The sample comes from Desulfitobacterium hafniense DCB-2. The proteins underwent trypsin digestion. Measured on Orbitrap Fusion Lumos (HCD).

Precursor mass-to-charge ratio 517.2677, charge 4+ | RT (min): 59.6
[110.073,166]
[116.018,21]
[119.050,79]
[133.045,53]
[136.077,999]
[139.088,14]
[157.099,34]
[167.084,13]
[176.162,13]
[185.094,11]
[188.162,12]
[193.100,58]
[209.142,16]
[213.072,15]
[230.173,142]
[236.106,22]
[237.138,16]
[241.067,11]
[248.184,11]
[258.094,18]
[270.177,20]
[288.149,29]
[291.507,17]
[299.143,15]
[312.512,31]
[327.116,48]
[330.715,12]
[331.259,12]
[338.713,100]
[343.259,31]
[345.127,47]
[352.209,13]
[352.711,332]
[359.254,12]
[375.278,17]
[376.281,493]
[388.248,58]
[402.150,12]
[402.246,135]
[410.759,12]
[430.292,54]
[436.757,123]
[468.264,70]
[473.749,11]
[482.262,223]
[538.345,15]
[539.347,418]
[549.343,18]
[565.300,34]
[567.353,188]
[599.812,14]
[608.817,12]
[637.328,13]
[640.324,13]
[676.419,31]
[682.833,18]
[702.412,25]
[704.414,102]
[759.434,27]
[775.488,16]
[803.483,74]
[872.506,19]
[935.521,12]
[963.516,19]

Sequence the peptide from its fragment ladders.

For precursor m/z 517.2677 and charge 4+: neutral mass 2065.042 Da.

y series, reading in from the C-terminus, initial value water plus a proton (19.018):
y1 376.281: +357.263 = K(+229.16)
y2 539.347: +163.066 = Y
y3 702.412: +163.065 = Y
y4 759.434: +57.022 = G
From the last y ion up to MH+: 1306.61 = an open gap

Starting from a proton (1.007), the b series reads from the N-terminus:
b1 343.259: +342.252 = L/I with the terminal +229.16
b2 430.292: +87.033 = S
b3 567.353: +137.061 = H
b4 704.414: +137.061 = H
b5 803.483: +99.069 = V
b6 963.516: +160.033 = C(+57.02)

From b 963.516, y 759.434 and the neutral mass: 344.11 = an open gap

Sequence with mass gaps: [TMT6plex]-LSHHVC[Carbamidomethyl][gap 344.11]GYYK[TMT6plex]. Mass does not tell L from I, so L stands for either.

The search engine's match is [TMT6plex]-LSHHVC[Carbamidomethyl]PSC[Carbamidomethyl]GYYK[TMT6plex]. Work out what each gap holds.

344.11: PSC[Carbamidomethyl], 344.115 by calculation
Peptide mass: 2065.028 Da (calculated).

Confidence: 99%
Marked peaks:
| m/z | ion |
|---|---|
| 376.281 | y1 |
| 539.347 | y2 |
| 270.177 | y2^2 |
| 702.412 | y3 |
| 759.434 | y4 |
| 343.259 | b1 |
| 430.292 | b2 |
| 567.353 | b3 |
| 704.414 | b4 |
| 352.711 | b4^2 |
| 803.483 | b5 |
| 402.246 | b5^2 |
| 963.516 | b6 |
| 482.262 | b6^2 |
| 682.833 | b10^2 |
| 359.254 | y1-NH3 |
| 549.343 | b3-H2O |
| 565.300 | b8-H2O^2 |
| 676.419 | a4 |
| 775.488 | a5 |
| 935.521 | a6 |
| 157.099 | int PS-CO |
| 167.084 | int PS-H2O |
| 185.094 | int PS |
| 209.142 | int HV-CO |
| 237.138 | int HV |
| 258.094 | int C[Carbamidomethyl]P |
| 327.116 | int C[Carbamidomethyl]PS-H2O |
| 345.127 | int C[Carbamidomethyl]PS |
| 402.150 | int PSC[Carbamidomethyl]G |
| 110.073 | immonium H |
| 133.045 | immonium C(cam) |
| 136.077 | immonium Y |
| 230.173 | tag ion |